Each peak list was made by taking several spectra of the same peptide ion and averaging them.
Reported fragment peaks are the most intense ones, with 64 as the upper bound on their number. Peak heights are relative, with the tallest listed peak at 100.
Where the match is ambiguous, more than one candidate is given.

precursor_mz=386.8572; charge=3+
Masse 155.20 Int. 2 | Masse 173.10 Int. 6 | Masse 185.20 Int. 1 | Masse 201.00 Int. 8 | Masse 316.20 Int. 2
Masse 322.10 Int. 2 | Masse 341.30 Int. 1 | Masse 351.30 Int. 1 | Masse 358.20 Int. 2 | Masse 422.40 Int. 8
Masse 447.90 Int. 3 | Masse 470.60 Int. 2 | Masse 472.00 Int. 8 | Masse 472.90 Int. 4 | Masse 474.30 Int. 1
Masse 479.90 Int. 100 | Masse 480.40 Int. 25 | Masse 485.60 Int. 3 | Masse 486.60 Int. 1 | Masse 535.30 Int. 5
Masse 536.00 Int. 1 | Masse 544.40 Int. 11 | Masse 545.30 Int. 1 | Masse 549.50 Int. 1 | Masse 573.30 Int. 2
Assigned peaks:
422.40  y7(2+)
479.90  y8(2+) +D
544.40  y9(2+) +E
201.00  b2 +AE
316.20  b3 +D
535.30  y9-H2O(2+)
173.10  a2
Proposed peptide: AEDLSAHLM(+15.99)R
Confidence in the match: good
Also possible: none close
PTMs: oxidation on M9
Theoretical neutral mass: 1157.5499 Da
Source protein: 3-ketoacyl-CoA thiolase FadA (fadA, P21151)
Residues: 27-36
Taxon: Escherichia coli
Stretches of unproven order: L4-R10

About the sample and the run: The material is from Escherichia coli. Peptide fragmentation: CID. Low-resolution MS/MS; allow 0.5 m/z on fragment masses.